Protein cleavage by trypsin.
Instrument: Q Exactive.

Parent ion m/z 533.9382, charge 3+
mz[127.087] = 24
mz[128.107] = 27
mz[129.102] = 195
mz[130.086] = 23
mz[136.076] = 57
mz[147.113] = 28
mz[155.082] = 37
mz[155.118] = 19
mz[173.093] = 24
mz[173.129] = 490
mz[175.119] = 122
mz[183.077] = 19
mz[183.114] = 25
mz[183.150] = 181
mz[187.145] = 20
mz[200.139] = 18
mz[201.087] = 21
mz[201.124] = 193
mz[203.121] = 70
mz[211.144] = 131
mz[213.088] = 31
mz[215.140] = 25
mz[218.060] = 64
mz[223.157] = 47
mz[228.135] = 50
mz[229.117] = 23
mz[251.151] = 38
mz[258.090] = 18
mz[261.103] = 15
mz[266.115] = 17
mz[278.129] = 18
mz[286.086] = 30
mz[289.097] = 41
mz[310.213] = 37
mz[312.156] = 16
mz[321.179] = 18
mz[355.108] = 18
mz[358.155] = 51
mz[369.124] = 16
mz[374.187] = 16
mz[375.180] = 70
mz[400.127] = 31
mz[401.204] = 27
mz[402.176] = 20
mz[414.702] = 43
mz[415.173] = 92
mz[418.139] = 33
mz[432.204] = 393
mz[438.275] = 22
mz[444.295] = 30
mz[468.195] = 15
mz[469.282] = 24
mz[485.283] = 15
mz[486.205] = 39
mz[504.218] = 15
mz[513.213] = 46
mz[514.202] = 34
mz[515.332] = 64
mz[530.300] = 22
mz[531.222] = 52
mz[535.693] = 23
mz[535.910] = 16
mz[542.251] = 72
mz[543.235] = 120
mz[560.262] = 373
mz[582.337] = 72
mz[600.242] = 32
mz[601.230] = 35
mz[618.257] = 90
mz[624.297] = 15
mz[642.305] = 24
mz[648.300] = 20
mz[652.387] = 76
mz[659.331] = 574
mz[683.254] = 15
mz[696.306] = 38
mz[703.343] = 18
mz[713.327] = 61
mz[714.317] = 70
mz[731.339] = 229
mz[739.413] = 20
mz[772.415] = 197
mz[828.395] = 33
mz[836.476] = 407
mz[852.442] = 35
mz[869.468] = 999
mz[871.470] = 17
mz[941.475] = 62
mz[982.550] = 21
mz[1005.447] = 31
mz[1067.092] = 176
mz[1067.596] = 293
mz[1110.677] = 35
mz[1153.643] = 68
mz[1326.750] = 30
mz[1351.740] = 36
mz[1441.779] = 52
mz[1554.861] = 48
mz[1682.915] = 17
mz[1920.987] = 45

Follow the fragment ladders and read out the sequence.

The 3+ precursor ion, m/z 533.9382, has neutral mass 1598.793 Da.

y series, read from the C-terminus, starting from water plus a proton (19.018):
y1 175.119: +156.101 = R
y2 278.129: +103.010 = C
y3 375.180: +97.051 = P
y4 432.204: +57.024 = G
y5 560.262: +128.058 = Q
y6 659.331: +99.069 = V
y7 772.415: +113.084 = L/I
y8 869.468: +97.053 = P
y9 982.550: +113.082 = L/I
Remainder from the last y ion to MH+: 617.25 = an unread stretch

The b ions, taken from the N-terminus, build up from a proton (1.007):
b2 201.124: +200.117 = tentatively L/I + S, or T + V, order unknown
b4 401.204: +200.080 = tentatively A + E, or C + P, order unknown
b5 504.218: +103.014 = C
b6 618.257: +114.039 = N
b7 731.339: +113.082 = L/I
b8 828.395: +97.056 = P
b9 941.475: +113.080 = L/I

So far the sequence reads {200.117}{200.080}CNLPLVQGPCR, with masses in place of the unread parts. L stands for leucine or isoleucine, which have the same mass.

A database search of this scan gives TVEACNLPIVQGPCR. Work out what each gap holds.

200.117 Da is TV, whose residues add up to 200.116.
200.080 Da is EA, whose residues add up to 200.080.
The peptide's calculated mass is 1598.791 Da.

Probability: 99%
Interpreted peaks:
- int. GP-CO, 127.087
- int. GP, 155.082
- int. EA-CO, 173.093
- a(2), 173.129
- y(1), 175.119
- int. EA-H2O, 183.077
- b(2)-H2O, 183.114
- int. LP-CO, 183.150
- int. NL-CO, 200.139
- int. EA, 201.087
- b(2), 201.124
- int. LP, 211.144
- int. CN, 218.060
- int. NL, 228.135
- int. VE, 229.117
- int. GPC, 258.090
- y(2)-NH3, 261.103
- y(2), 278.129
- int. ACN, 289.097
- int. PIV, 310.213
- b(3)-H2O, 312.156
- y(3)-NH3, 358.155
- y(3), 375.180
- b(4), 401.204
- y(4)-NH3, 415.173
- int. EACN, 418.139
- y(4), 432.204
- int. NLPI, 438.275
- b(5)-H2O, 486.205
- b(5), 504.218
- y(5)-NH3, 543.235
- y(5), 560.262
- b(6)-H2O, 600.242
- b(6)-NH3, 601.230
- b(6), 618.257
- y(6)-NH3, 642.305
- y(6), 659.331
- a(7), 703.343
- b(7)-H2O, 713.327
- b(7)-NH3, 714.317
- b(7), 731.339
- y(7), 772.415
- b(8), 828.395
- y(8)-NH3, 852.442
- y(8), 869.468
- b(9), 941.475
- y(9), 982.550